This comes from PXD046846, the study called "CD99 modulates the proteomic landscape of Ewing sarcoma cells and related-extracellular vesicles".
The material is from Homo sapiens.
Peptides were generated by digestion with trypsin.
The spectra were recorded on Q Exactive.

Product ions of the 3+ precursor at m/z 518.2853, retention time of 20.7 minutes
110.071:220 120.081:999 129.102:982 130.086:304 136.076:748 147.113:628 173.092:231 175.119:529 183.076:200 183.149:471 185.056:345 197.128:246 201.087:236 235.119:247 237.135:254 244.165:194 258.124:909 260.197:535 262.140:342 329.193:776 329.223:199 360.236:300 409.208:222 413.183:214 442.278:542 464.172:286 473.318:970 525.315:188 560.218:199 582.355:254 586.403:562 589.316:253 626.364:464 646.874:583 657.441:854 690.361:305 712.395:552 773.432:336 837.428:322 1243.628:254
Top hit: VPINDGNGEAILK(cam)R
How sure: strong
Modifications: carbamidomethylation on K13
Chemical formula: C66H113N21O22
Monoisotopic mass: 1551.8369 Da
Error: -1.8 ppm
Matched intensity: 23%
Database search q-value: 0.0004
Observed mass: 1551.834 Da
Labelled peaks: 175.12 y1; 197.13 b2; 329.22 y5(2+); 360.24 y2; 473.32 y3; 586.40 y4; 657.44 y5; 1243.63 y11